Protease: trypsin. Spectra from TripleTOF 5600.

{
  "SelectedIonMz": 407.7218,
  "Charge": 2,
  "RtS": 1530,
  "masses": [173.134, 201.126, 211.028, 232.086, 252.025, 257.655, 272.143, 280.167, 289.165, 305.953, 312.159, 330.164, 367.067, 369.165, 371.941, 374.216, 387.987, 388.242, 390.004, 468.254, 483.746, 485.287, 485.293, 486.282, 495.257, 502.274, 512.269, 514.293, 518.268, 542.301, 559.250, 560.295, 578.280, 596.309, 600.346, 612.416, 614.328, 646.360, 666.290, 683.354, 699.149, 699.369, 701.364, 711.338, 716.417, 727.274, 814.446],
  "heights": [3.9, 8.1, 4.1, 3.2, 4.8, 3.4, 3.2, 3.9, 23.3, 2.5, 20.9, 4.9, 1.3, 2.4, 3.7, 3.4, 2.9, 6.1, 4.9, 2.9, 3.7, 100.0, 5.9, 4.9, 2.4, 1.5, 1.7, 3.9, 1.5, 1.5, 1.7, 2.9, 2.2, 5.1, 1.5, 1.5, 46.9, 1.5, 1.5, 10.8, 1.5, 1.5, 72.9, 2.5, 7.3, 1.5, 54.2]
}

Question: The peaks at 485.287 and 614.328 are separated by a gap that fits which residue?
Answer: The separation is 129.041, consistent with glutamate (E) at residue mass 129.043.

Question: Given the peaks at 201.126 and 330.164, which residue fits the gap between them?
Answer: Taking the difference yields 129.038, in agreement with glutamate (E), residue mass 129.043.

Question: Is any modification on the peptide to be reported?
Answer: The answer is no.

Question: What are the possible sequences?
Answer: ISEPVGGR
Probability: 98%

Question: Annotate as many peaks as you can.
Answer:
201.13  b2
272.14  y3-NH3
289.17  y3
312.16  b3-H2O
330.16  b3
468.25  y5-NH3
485.29  y5
596.31  y6-H2O
614.33  y6
683.35  y7-H2O
701.36  y7
814.45  precursor

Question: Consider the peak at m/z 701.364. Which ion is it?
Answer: Ion y7 is the peak at m/z 701.364: the last 7 residues (SEPVGGR), charge 1+.

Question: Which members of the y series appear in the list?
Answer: y3, y5, y6 and y7.

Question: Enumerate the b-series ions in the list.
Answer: b2 and b3.

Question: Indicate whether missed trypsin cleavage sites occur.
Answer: None present.